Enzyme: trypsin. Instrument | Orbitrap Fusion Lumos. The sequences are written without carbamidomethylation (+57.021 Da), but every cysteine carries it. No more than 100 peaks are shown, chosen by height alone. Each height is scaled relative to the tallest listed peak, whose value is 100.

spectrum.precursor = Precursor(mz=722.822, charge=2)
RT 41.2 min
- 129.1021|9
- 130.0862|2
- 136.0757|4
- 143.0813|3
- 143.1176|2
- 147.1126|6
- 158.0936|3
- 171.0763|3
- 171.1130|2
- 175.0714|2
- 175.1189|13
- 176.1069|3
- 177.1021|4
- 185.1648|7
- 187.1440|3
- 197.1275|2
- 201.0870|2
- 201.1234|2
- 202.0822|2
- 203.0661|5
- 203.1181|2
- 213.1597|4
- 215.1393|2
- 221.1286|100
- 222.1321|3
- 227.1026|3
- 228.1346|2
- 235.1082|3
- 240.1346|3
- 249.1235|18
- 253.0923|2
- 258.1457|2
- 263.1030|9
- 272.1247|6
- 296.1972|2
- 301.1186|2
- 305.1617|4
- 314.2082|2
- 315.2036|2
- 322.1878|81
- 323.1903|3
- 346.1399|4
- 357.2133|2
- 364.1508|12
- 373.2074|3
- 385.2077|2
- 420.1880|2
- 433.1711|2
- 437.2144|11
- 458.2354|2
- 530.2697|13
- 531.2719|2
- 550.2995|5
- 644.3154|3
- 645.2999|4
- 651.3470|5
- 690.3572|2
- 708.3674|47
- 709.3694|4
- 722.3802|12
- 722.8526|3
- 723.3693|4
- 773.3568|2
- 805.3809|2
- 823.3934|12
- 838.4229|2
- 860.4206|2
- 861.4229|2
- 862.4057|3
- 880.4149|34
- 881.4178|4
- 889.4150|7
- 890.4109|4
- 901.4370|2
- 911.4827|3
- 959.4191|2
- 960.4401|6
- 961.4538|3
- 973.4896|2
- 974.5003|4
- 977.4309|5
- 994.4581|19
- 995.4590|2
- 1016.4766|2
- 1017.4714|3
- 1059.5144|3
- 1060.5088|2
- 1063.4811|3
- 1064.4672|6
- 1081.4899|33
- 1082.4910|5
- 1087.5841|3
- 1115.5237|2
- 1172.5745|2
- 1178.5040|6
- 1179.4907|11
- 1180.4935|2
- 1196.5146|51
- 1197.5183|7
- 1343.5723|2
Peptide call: TFDSNGDGTIDFR
ID confidence: high, 99%
Share of listed intensity explained: 74%
Bond coverage: 11 of 12
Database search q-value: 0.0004
Measured neutral mass: 1443.629 Da
Matched peaks: y1 +R (175.1189); y2 +F (322.1878); y3 +D (437.2144); y4 +I (550.2995); y5 +T (651.3470); y6 +G (708.3674); y7 +D (823.3934); y8 +G (880.4149); y9 +N (994.4581); y10 +S (1081.4899); y11 +D (1196.5146); b2 +TF (249.1235); b3 +D (364.1508); y1-NH3 (158.0936); y2-NH3 (305.1617); y3-NH3 (420.1880); y6-H2O (690.3572); y7-H2O (805.3809); y8-H2O (862.4057); y9-NH3 (977.4309); y10-H2O (1063.4811); y10-NH3 (1064.4672); y11-H2O (1178.5040); y11-NH3 (1179.4907); b3-H2O (346.1399); b4-H2O (433.1711); a2 (221.1286); int DS-CO (175.0714); int TI-CO (187.1440); int TI-H2O (197.1275); int SN (202.0822); int DS (203.0661); int TI (215.1393); int FD-CO (235.1082); int FD (263.1030); a2 iso1 (222.1321); y2 iso1 (323.1903); y6 iso1 (709.3694); y8 iso1 (881.4178); y9 iso1 (995.4590); y10 iso1 (1082.4910); y11-NH3 iso1 (1180.4935); y11 iso1 (1197.5183)